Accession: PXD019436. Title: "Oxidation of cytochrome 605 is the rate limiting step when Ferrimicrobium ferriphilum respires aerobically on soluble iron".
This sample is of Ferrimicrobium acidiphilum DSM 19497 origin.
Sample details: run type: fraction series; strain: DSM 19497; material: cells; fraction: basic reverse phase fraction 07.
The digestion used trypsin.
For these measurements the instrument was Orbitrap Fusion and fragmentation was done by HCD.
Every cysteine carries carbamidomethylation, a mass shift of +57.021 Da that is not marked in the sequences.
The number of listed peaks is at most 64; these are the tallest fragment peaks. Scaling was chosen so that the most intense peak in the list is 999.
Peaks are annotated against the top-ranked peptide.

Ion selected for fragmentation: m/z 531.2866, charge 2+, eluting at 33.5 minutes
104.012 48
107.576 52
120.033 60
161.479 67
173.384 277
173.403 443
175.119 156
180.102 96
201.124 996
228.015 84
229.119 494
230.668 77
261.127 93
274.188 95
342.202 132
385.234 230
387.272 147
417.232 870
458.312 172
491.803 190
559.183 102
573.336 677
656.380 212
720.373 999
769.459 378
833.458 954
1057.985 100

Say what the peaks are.
m/z 175.12: y1
m/z 274.19: y2
m/z 387.27: y3
m/z 458.31: y4
m/z 573.34: y5
m/z 720.37: y6
m/z 833.46: y7
m/z 417.23: y7^2
m/z 229.12: b2
m/z 342.20: b3
m/z 769.46: y7-CH4SO
m/z 385.23: y7-CH4SO^2
m/z 201.12: a2
m/z 261.13: internal-LM(ox)

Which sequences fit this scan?
DILM(ox)DAIVR [99%]

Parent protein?
Putative nitroreductase (FEAC_26080, A0A0D8FQU7), residues 99 to 107.

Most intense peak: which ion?
The peak at m/z 720.373 comes from y6, that is, the last 6 residues (MDAIVR), charge 1+.

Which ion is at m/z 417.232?
The peak at m/z 417.232 comes from y7^2, that is, the last 7 residues (LMDAIVR), charge 2+.

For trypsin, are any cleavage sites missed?
Missed sites: 0.